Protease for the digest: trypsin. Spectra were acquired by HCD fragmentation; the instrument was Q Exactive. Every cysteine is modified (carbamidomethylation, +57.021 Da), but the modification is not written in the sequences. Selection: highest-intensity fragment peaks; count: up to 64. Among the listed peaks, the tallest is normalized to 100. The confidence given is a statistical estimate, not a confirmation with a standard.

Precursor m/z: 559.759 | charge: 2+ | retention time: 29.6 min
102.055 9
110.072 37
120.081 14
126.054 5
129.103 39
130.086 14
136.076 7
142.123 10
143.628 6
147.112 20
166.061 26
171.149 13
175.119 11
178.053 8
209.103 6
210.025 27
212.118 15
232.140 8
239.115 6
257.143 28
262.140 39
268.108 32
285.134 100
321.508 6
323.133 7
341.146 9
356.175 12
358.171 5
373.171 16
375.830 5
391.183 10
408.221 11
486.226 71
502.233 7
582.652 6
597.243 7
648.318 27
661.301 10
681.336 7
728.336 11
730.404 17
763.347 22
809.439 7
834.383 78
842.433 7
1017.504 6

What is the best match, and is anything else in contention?
FHADSGLEDK, probability 0.99

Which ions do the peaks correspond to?
102.055 E immonium
110.072 H immonium
120.081 F immonium
129.103 y1-18
130.086 y1-17
147.112 y1
209.103 internal HA
257.143 a2
262.140 y2
285.134 b2
356.175 b3
373.171 y3-18
391.183 y3
486.226 y9^2+
597.243 b6-18
648.318 y6
728.336 b7
763.347 y7
834.383 y8